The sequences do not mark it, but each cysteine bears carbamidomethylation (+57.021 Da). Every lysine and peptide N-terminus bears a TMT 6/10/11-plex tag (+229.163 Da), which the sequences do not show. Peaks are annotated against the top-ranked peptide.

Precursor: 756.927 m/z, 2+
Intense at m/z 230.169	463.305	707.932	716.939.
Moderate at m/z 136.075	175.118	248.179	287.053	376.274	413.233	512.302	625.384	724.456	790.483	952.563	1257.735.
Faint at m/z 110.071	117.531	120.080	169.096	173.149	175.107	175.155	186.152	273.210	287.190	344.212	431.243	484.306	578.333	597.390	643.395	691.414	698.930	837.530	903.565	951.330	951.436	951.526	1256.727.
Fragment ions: y1+ +K 376.274, y2+ +S 463.305, y3+ +D 578.333, y4+ +I 691.414, y5+ +V 790.483, y6+ +I 903.565, b1+ +G 287.190, b2+ +G 344.212, b3-H3PO4+ 413.233, b4-H3PO4+ 512.302, b5-H3PO4+ 625.384, b6-H3PO4+ 724.456, b7-H3PO4+ 837.530, b8-H3PO4+ 952.563, prec-H3PO4++ 707.932, intact tag 230.169
Leading candidate: GGS(ph)VIVIDSK (99%)
Mods: phosphorylation on S3
Theoretical neutral mass: 1511.8366 Da
Share of listed intensity explained: 66%
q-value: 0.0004
Protein: Thioredoxin H-type (TRXH, P80028)
Position in protein: 2-11
Taxon: Chlamydomonas reinhardtii
Precursor neutral mass: 1511.839 Da
Residues the ladder does not order: S3-V4

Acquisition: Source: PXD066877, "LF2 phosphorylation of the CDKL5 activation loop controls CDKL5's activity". Origin (species): Chlamydomonas reinhardtii. Sample conditions: method: TMT 6-plex, Q Exactive Plus. The digest was prepared with trypsin. The data were collected using HCD fragmentation.